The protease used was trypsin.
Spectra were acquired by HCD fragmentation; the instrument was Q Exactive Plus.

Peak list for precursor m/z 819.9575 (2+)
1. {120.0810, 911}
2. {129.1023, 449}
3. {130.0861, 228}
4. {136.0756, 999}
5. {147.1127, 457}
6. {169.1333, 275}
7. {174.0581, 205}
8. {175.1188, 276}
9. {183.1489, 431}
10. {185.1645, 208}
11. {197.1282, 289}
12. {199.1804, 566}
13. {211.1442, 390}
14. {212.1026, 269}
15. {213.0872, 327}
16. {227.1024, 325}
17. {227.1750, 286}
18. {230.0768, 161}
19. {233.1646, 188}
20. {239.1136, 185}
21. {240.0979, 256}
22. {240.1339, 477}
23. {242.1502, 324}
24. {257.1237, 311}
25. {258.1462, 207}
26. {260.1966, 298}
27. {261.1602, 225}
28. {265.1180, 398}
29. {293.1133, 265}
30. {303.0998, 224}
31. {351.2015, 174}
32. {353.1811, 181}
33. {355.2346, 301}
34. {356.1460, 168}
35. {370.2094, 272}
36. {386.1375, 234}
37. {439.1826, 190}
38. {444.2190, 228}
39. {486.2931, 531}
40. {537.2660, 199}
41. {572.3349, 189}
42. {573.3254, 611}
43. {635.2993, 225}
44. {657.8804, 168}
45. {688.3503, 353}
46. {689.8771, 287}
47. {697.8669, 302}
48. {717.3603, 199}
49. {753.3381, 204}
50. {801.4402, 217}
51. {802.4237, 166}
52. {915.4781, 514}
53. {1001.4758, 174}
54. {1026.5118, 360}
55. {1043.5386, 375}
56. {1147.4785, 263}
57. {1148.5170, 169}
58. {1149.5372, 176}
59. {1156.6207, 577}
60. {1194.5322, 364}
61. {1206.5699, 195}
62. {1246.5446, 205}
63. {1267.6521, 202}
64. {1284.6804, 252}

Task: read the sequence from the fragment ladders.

A neutral mass of 1637.900 Da follows from the precursor at m/z 819.9575 with charge 2+.

y series, C-terminal residue first, counted from water plus a proton (19.018):
y1 147.1127: +128.0949 = K
y2 260.1966: +113.0839 = L/I
y4 486.2931: +226.0965 = a gap, perhaps E + P
y5 573.3254: +87.0323 = S
y6 688.3503: +115.0249 = D
y7 801.4402: +113.0899 = L/I
y8 915.4781: +114.0379 = N
y9 1043.5386: +128.0605 = Q
y10 1156.6207: +113.0821 = L/I
y11 1284.6804: +128.0597 = Q
From the final y ion to the whole peptide (MH+): 354.23 = a gap, left open

Beginning at a proton (1.007), read the b ions from the N-terminus:
b2 227.1750: +226.1677 = maybe L/I + L/I
b3 355.2346: +128.0596 = Q

Partial sequence: [226.1677]QQLQNLDS[226.0965]LK. L is written for L/I.

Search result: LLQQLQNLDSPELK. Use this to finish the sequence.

LL accounts for the 226.1677 gap (calc. 226.168).
PE accounts for the 226.0965 gap (calc. 226.095).
Its calculated mass is 1637.899 Da, and the precursor gives 1637.900.

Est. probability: 99%
Identified fragments:
| m/z | ion |
|---|---|
| 147.11 | y1 |
| 260.20 | y2 |
| 486.29 | y4 |
| 573.33 | y5 |
| 688.35 | y6 |
| 801.44 | y7 |
| 915.48 | y8 |
| 1043.54 | y9 |
| 1156.62 | y10 |
| 1284.68 | y11 |
| 227.18 | b2 |
| 355.23 | b3 |
| 129.10 | y1-H2O |
| 130.09 | y1-NH3 |
| 1026.51 | y9-NH3 |
| 1267.65 | y11-NH3 |
| 697.87 | y12-H2O++ |
| 199.18 | a2 |
| 370.21 | LQQ internal |